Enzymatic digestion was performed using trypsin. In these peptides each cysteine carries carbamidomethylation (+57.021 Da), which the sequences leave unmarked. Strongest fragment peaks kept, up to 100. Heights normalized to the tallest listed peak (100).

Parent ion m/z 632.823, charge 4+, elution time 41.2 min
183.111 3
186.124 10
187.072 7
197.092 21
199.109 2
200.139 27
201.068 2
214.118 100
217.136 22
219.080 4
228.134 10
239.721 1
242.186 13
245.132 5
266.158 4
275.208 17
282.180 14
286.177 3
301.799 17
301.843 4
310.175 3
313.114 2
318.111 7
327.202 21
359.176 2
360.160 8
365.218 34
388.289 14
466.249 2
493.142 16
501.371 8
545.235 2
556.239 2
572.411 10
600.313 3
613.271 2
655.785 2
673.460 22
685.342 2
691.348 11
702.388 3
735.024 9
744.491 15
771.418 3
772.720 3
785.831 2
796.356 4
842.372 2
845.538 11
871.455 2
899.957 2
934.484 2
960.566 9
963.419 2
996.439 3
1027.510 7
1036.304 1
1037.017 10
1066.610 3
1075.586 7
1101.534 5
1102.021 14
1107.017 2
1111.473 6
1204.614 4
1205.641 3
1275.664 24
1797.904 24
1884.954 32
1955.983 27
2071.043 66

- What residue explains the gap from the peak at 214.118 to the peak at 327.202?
  The gap equals 113.084 and corresponds to leucine or isoleucine (L/I), which has a residue mass of 113.084.

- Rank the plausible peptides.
  VNLMDASGAEHKAEDDTATAILKK - 99%

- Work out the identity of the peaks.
  186.124 = a2; 187.072 = int. DA; 197.092 = b2-NH3; 200.139 = int. KA; 214.118 = b2; 217.136 = int. LM-CO; 228.134 = int. NL; 242.186 = int. LK; 245.132 = int. LM; 266.158 = int. HK; 275.208 = y2; 286.177 = int. TAI; 310.175 = b3-NH3; 318.111 = int. MDA; 327.202 = b3; 388.289 = y3; 501.371 = y4; 556.239 = b5-NH3; 572.411 = y5; 673.460 = y6; 702.388 = y13^2; 744.491 = y7; 842.372 = b16^2; 845.538 = y8; 934.484 = y18-NH3^2; 960.566 = y9; 1027.510 = y20-NH3^2; 1075.586 = y10; 1101.534 = y21^2; 1204.614 = y11; 1275.664 = y12; 1797.904 = y17; 1884.954 = y18; 1955.983 = y19; 2071.043 = y20